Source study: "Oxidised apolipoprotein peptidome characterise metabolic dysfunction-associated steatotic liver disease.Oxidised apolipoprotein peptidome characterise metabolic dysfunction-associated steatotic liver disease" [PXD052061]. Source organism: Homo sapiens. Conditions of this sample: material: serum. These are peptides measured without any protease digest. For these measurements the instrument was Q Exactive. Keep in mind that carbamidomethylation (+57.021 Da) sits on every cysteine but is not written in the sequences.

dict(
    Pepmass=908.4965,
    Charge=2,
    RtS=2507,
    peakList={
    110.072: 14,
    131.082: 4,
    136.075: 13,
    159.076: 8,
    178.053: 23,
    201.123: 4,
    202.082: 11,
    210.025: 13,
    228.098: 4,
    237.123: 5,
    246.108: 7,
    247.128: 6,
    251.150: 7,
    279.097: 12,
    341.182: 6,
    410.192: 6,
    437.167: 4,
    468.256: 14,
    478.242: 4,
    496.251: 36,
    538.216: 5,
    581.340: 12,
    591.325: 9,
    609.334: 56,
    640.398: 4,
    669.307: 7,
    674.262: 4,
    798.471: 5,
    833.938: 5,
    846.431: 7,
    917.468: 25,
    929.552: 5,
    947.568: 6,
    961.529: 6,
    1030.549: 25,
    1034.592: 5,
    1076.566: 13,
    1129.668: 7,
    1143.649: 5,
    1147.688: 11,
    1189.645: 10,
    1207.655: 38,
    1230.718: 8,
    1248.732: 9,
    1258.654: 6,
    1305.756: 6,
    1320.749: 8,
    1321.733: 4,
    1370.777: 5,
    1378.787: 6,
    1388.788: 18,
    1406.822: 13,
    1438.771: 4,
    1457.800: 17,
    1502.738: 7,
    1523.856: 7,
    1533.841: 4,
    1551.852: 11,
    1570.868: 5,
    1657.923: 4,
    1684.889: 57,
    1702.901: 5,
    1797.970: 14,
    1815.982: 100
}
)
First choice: SASLHLPKLSITGTYDL - very strong
Modifications: none
Chemical formula: C82H134N20O26
Matched intensity: 71%
Cleavages seen: 13 of 16
Protein match: Alpha-1-antitrypsin (SERPINA1, P01009)
Location: 307-323
Organism: Homo sapiens
Residues whose order the peaks leave open: S1-A2, P7-L9
Peak labels: 110.072 [H immonium], 131.082 [a2], 136.075 [Y immonium], 159.076 [b2], 201.123 [int SL], 228.098 [b3-H2O], 246.108 [b3], 247.128 [y2], 251.150 [int LH], 279.097 [int YD], 341.182 [b4-H2O], 410.192 [y3], 437.167 [int GTYD], 468.256 [a5], 478.242 [b5-H2O], 496.251 [b5], 581.340 [a6], 591.325 [b6-H2O], 609.334 [b6], 640.398 [int PKLSIT], 669.307 [y6], 833.938 [b16-H2O²⁺], 929.552 [b9-H2O], 947.568 [b9], 1034.592 [b10], 1129.668 [b11-H2O], 1147.688 [b11], 1189.645 [y11-H2O], 1207.655 [y11], 1230.718 [b12-H2O], 1248.732 [b12], 1305.756 [b13], 1320.749 [y12], 1388.788 [b14-H2O], 1457.800 [y13], 1551.852 [b15-H2O], 1657.923 [y15], 1684.889 [b16], 1815.982 [prec]